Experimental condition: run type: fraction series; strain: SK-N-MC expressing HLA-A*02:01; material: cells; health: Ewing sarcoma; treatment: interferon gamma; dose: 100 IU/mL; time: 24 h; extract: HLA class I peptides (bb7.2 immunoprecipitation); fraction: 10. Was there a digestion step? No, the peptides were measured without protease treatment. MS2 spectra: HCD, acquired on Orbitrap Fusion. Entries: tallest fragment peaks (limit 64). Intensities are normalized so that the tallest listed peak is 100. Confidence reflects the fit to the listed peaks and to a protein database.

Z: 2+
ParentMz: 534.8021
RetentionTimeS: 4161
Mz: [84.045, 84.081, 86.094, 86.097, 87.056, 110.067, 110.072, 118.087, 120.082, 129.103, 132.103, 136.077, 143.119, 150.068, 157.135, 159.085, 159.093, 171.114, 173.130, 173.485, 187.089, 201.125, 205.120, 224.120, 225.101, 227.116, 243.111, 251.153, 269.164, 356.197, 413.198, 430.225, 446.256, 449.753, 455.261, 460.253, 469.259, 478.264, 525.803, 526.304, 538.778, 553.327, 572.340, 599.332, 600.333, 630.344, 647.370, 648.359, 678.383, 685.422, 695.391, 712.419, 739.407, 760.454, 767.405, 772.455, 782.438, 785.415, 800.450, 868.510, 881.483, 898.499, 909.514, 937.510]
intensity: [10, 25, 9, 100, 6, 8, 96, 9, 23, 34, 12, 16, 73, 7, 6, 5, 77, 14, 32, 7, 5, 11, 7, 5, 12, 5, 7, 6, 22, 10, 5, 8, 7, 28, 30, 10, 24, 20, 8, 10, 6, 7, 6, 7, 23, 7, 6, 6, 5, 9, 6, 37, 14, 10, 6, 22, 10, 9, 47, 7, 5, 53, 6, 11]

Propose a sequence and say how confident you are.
{"GLWSRISHL": "99%"}

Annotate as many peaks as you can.
ion	m/z
y1	132.10
y2	269.16
y3	356.20
y6	712.42
y7	898.50
y7++	449.75
b2	171.11
b5	600.33
b7	800.45
b8	937.51
b8++	469.26
y2-H2O	251.15
y6-NH3	695.39
b7-H2O	782.44
b8-H2O++	460.25
a2	143.12
a5	572.34
a7	772.46
a8	909.51
parent-H2O++	525.80
internal IS-CO	173.13
internal IS	201.13
internal SH	225.10
internal WSR	430.23
L/I immonium	86.10
H immonium	110.07
W immonium	159.09
parent-H2O++ iso1	526.30

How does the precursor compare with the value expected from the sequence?
Computed m/z 534.8011, giving +1.9 ppm error.

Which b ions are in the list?
b2, b5, b7 and b8.

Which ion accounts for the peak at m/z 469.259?
That peak, m/z 469.259, is b8++: the first 8 residues (GLWSRISH), charge 2+.